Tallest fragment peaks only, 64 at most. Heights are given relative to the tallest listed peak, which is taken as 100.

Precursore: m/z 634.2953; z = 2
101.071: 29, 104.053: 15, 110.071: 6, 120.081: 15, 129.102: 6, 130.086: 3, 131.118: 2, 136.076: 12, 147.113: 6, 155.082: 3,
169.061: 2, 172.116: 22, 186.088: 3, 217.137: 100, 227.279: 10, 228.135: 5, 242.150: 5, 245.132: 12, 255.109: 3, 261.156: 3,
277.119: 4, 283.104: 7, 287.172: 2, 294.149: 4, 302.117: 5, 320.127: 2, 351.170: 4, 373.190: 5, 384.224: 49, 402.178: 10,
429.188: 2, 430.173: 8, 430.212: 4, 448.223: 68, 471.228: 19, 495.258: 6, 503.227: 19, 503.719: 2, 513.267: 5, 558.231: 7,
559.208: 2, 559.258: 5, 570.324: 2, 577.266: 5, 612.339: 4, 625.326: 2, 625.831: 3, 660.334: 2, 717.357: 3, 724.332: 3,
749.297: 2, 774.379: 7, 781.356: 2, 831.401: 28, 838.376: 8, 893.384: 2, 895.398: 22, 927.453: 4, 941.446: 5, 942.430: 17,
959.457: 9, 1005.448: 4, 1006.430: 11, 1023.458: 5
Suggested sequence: MIQGGGFEPGM(ox)K
P(correct): 99%
Theoretical neutral mass: 1266.5737 Da
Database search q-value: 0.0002
Specificity: one end was not made by the enzyme
Peak annotations:
101.071: 29 immonium Q, 104.053: 15 immonium M, 110.071: 6 unassigned, 120.081: 15 immonium F, 129.102: 6 y1-18, 130.086: 3 y1-17, 131.118: 2 unassigned, 136.076: 12 unassigned, 147.113: 6 y1, 155.082: 3 internal PG,
169.061: 2 unassigned, 172.116: 22 unassigned, 186.088: 3 internal QG, 217.137: 100 a2, 227.279: 10 unassigned, 228.135: 5 unassigned, 242.150: 5 internal IQ, 245.132: 12 b2, 255.109: 3 unassigned, 261.156: 3 unassigned,
277.119: 4 y2-17, 283.104: 7 unassigned, 287.172: 2 y3-64, 294.149: 4 y2, 302.117: 5 internal PGM(ox), 320.127: 2 unassigned, 351.170: 4 y3, 373.190: 5 b3, 384.224: 49 y4-64, 402.178: 10 unassigned,
429.188: 2 unassigned, 430.173: 8 unassigned, 430.212: 4 b4, 448.223: 68 y4, 471.228: 19 unassigned, 495.258: 6 unassigned, 503.227: 19 y10-18(2+), 503.719: 2 y10-17(2+), 513.267: 5 y5-64, 558.231: 7 unassigned,
559.208: 2 unassigned, 559.258: 5 y5-18, 570.324: 2 unassigned, 577.266: 5 y5, 612.339: 4 unassigned, 625.326: 2 unassigned, 625.831: 3 unassigned, 660.334: 2 y6-64, 717.357: 3 y7-64, 724.332: 3 y6,
749.297: 2 unassigned, 774.379: 7 y8-64, 781.356: 2 y7, 831.401: 28 y9-64, 838.376: 8 y8, 893.384: 2 unassigned, 895.398: 22 y9, 927.453: 4 unassigned, 941.446: 5 unassigned, 942.430: 17 unassigned,
959.457: 9 y10-64, 1005.448: 4 y10-18, 1006.430: 11 y10-17, 1023.458: 5 y10

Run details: The enzyme used for digestion was trypsin. The peptide ions were fragmented by HCD.